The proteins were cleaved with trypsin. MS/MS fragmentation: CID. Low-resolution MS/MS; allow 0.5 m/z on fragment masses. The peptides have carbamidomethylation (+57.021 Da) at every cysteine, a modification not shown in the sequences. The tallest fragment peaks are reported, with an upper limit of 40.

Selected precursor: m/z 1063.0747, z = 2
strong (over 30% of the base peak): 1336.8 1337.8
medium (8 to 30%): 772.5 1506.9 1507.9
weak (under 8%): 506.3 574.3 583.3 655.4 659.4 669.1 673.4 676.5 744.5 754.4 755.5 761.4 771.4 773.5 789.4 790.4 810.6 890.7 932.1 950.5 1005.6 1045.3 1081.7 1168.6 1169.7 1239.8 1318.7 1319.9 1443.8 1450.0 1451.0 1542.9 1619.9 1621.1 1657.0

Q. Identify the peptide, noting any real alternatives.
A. YVNELGLPAYDAHVLTLTK[Label:13C(6)15N(2)] [secure]

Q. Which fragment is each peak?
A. 1336.8 = y12 | 1337.8 = y12 13C | 1506.9 = y14 | 772.5 = b7-17 | 1507.9 = y14 13C | 789.4 = b7 | 1450.0 = y13 | 890.7 = y8 | 1005.6 = y9 | 771.4 = b7-18 | 1168.6 = y10 | 761.4 = a7 | 773.5 = b7-17 13C | 932.1 = y17(2+) | 1619.9 = y15 | 810.6 = y15(2+) | 1318.7 = y12-18 | 1451.0 = y13 13C | 676.5 = b6 | 790.4 = b7 13C | 506.3 = b4 | 583.3 = y5 | 659.4 = b6-17 | 1169.7 = y10 13C | 1443.8 = b13

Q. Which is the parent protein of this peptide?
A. Aspartyl/glutamyl-tRNA(Asn/Gln) amidotransferase subunit B (gatB, A6QIC7), residues 303 to 321.

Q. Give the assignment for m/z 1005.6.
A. The ion at m/z 1005.6 is y9, corresponding to the last 9 residues (DAHVLTLTK), charge 1+.

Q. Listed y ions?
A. y5, y8, y9, y10, y12, y13, y14, y15 and y17.

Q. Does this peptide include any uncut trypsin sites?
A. Zero.